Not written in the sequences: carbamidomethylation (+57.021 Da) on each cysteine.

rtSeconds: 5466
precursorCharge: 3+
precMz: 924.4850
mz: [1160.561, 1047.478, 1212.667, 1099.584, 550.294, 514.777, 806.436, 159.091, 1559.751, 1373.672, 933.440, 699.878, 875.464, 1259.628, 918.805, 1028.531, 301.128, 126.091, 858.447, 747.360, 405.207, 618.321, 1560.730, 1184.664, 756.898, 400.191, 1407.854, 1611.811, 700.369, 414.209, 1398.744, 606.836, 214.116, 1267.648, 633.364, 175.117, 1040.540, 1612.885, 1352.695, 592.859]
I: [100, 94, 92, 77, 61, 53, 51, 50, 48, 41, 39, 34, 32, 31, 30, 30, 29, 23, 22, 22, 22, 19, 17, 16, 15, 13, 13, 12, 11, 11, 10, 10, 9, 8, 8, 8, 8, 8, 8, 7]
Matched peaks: 1160.561 (y9), 1047.478 (y8), 1212.667 (b10), 1099.584 (b9), 550.294 (b9 2+), 514.777 (b8 2+), 806.436 (b13 2+), 159.091 (immonium W), 1559.751 (y12), 1373.672 (y11), 933.440 (y7), 699.878 (b11 2+), 1259.628 (y10), 918.805 (precursor-NH3 3+), 301.128 (int. WN), 747.360 (y6), 405.207 (y3), 618.321 (y5), 1184.664 (a10), 756.898 (b12 2+), 414.209 (int. IWN), 1398.744 (b11), 606.836 (b10 2+), 214.116 (int. NV), 175.117 (y1)
Candidates, best first:
1. [Acetyl]-NVRPDYLKAIWNVINWENVTER: more likely than not, 70%
2. NVRPDYLK[Acetyl]AIWNVINWENVTER: less likely, 30%
The doubt is over which residue is modified.
Protein match: Superoxide dismutase [Mn], mitochondrial (SOD2, P04179)
Location: 195-216
Species: Homo sapiens

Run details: organism=Homo sapiens. Enzymatic digestion was performed using trypsin. Method used for fragmentation: HCD.